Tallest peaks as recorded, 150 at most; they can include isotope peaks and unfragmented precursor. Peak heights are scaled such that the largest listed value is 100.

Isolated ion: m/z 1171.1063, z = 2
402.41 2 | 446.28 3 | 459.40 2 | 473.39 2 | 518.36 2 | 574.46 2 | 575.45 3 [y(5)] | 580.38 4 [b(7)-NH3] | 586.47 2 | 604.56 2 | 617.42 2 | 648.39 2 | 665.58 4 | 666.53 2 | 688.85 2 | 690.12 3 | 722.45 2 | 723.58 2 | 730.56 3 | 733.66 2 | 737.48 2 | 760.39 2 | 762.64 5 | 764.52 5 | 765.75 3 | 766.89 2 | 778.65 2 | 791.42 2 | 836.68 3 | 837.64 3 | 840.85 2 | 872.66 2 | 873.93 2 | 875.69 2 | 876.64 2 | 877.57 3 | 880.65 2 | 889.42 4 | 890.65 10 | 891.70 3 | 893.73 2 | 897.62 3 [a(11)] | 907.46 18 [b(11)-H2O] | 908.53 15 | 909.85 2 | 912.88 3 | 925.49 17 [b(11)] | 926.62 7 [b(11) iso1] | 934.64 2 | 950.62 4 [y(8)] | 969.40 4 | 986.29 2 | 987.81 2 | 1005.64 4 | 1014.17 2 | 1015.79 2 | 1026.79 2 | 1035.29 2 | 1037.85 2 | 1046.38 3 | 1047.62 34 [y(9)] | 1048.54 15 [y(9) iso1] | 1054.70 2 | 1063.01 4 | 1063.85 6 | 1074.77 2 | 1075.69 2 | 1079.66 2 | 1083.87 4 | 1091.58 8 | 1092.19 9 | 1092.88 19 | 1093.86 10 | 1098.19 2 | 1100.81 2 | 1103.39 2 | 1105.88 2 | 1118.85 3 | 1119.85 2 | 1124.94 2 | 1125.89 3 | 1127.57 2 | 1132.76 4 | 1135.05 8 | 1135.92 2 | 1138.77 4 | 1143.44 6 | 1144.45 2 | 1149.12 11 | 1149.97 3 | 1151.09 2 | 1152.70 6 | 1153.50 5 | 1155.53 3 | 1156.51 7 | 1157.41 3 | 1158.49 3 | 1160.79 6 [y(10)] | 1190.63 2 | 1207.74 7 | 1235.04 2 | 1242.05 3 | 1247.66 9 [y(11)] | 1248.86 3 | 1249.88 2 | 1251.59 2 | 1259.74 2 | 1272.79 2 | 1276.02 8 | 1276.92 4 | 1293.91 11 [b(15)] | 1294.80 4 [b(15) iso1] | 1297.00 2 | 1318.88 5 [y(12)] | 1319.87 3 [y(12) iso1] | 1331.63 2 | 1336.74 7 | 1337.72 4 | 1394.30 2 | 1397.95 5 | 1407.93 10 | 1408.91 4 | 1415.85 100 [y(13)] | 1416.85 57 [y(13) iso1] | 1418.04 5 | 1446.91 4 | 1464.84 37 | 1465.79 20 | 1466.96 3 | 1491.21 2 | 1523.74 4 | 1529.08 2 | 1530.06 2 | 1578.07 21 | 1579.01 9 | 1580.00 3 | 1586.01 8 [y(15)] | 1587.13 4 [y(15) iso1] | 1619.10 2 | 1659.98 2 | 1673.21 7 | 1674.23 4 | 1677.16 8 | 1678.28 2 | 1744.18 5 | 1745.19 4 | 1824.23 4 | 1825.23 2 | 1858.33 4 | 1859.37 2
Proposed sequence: ASGPGLNASGIPASLPVEFTIDAR picked at isotope +1
Conf.: 35%
Next best: n/a

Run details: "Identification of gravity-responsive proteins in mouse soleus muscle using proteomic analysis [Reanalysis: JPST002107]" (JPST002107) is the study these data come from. Source species: Mus musculus. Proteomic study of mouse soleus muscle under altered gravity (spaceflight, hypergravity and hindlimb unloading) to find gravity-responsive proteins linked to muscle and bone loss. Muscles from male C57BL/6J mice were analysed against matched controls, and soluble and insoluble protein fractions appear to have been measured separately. Enzymatic digestion was performed using trypsin. Acquisition details: instrument LTQ Orbitrap Elite, fragmentation CID. Fragment tolerance: 0.5 m/z.